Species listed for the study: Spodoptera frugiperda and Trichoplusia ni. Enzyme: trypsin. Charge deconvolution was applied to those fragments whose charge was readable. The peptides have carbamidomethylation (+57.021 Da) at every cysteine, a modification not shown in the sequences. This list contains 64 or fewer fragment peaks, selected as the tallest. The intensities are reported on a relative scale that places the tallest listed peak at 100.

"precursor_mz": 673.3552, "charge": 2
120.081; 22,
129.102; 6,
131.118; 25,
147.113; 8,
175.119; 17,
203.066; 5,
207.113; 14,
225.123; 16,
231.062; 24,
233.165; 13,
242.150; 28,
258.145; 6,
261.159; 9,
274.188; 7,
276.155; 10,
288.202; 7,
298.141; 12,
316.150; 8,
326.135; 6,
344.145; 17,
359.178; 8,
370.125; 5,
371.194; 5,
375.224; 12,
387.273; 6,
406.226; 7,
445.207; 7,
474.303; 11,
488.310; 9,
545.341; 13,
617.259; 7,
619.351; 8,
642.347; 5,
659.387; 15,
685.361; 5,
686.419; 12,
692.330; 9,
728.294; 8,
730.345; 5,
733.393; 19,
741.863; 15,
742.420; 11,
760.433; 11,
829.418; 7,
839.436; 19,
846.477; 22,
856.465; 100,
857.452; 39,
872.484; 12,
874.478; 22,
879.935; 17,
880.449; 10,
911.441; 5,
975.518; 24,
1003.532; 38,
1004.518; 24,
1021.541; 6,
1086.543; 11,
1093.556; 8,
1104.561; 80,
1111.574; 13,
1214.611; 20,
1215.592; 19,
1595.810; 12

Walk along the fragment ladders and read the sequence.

With a charge of 2+, the precursor at m/z 673.3552 amounts to 1344.696 Da as a neutral molecule.

We read the y series from the C-terminus, starting from water plus a proton (19.018):
y1 147.113: +128.095 = K
y2 276.155: +129.042 = E
y3 375.224: +99.069 = V
y4 488.310: +113.086 = L/I
y5 619.351: +131.041 = M
y6 733.393: +114.042 = N
y7 846.477: +113.084 = L/I
y8 975.518: +129.041 = E
y9 1104.561: +129.043 = E
Subtracting the last y ion from MH+: 241.14 = a gap that fits L/I + Q (order open)

The b series goes from the N-terminus, and its starting value is a proton (1.007):
b2 242.150: +241.143 = a gap that fits L/I + Q (order open)
b3 371.194: +129.044 = E

That gives <241.143>EELNMLVEK; these steps do not settle the rest. Read L as L or I.

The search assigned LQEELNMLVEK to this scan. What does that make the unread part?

- LQ: calculated 241.143, observed 241.143
The whole peptide comes to 1344.696 Da, against 1344.696 measured.

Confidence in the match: 99%
Fragment annotation:
y1: 147.113
y2: 276.155
y3: 375.224
y4: 488.310
y5: 619.351
y6: 733.393
y7: 846.477
y8: 975.518
y9: 1104.561
b2: 242.150
b3: 371.194
y1-H2O: 129.102
y2-H2O: 258.145
y9-H2O: 1086.543
y10-H2O: 1214.611
y10-NH3: 1215.592
b2-NH3: 225.123
internal LNM: 359.178